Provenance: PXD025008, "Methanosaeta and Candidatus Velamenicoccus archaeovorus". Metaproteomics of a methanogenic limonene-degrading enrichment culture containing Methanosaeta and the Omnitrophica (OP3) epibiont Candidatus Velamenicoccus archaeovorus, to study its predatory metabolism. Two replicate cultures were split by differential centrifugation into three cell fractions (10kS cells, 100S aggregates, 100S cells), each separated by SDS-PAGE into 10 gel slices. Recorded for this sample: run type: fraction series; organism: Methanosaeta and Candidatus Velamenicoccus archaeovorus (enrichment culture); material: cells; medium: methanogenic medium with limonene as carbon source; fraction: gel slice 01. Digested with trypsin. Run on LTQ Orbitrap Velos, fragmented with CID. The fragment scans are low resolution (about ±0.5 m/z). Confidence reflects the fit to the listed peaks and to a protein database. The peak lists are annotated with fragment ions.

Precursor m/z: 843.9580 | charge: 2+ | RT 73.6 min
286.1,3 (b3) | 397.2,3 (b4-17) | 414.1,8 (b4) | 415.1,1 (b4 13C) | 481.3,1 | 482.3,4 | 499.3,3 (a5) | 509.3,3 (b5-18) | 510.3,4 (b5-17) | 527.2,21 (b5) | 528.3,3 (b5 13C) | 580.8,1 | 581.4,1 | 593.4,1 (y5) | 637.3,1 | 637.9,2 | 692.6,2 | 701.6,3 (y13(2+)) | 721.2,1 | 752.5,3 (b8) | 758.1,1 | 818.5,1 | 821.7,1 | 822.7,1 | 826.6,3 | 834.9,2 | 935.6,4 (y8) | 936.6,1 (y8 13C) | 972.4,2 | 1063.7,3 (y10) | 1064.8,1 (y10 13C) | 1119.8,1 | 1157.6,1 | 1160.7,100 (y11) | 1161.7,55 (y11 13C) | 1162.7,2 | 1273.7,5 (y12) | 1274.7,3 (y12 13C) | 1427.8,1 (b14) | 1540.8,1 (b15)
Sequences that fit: {"DGLQIPGANLDSFVIK": "99%"}
Elemental formula: C76H123N19O24
Calculated monoisotopic mass: 1685.8988 Da
Share of listed intensity explained: 88%
Bonds covered: 8 of 15
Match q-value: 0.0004
Measured neutral mass: 1685.901 Da
Order not shown by the fragments: D1-L3, G7-A8, N9-D11, S12-V14